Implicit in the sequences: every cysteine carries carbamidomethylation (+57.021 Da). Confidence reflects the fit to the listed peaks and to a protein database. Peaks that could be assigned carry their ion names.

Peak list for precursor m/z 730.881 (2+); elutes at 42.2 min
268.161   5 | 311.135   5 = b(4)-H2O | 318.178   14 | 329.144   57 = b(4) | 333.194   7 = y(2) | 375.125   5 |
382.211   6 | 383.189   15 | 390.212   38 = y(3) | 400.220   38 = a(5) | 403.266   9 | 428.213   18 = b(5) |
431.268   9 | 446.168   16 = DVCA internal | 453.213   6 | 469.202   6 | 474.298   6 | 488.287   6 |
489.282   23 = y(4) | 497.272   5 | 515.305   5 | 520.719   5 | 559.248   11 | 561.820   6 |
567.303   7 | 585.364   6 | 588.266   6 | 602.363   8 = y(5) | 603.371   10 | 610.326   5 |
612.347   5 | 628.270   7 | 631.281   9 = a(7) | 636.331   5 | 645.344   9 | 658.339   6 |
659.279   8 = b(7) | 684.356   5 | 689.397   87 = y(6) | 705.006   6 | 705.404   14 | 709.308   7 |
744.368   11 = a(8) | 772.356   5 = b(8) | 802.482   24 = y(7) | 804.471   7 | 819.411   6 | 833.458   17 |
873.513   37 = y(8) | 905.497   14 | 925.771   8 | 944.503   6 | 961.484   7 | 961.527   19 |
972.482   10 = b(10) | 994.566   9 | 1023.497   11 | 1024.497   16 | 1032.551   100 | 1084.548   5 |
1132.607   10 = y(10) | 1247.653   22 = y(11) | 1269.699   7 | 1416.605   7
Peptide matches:
- GGVDVCAISLVGWK (99%)
Mods: only the fixed ones
Molecular formula: C65H105N17O19S
Intensity explained: 49%
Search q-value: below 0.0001
Species: Caulobacter vibrioides
Neutral mass: 1459.747 Da
Residues the ladder does not order: G1-V3, W13-K14

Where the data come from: The sample material stems from Caulobacter vibrioides NA1000. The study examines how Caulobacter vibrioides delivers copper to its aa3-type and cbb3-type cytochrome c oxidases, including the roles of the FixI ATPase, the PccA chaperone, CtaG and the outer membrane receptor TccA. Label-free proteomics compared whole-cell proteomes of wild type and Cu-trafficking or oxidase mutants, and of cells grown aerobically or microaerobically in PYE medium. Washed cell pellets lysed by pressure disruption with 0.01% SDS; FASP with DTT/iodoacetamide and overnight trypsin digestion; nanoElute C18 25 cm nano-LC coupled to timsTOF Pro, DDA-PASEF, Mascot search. Experimental condition: strain: NA1000; material: whole cells. The proteins had been digested by trypsin. What were the spectra measured on? timsTOF Pro.